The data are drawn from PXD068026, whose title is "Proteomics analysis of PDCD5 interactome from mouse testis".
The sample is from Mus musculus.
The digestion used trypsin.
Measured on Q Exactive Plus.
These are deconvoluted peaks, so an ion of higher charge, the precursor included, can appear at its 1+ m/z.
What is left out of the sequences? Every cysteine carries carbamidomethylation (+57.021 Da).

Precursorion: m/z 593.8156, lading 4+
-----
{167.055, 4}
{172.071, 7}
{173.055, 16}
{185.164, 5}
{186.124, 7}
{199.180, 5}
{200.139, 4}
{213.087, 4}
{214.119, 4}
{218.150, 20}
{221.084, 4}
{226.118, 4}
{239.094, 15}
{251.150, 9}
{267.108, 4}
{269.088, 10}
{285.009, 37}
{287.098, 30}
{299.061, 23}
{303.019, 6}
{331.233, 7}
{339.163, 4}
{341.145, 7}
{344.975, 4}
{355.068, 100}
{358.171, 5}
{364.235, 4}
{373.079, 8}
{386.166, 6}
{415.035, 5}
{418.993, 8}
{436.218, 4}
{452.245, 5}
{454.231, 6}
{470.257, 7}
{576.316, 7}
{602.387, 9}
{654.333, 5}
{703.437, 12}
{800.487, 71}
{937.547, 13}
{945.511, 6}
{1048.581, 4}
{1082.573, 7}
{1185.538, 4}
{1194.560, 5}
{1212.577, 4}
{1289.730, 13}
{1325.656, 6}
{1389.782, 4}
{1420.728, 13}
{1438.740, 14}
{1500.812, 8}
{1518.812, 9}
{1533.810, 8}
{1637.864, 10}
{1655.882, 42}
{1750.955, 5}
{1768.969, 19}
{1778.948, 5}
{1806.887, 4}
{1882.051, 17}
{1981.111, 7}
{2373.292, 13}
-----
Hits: none found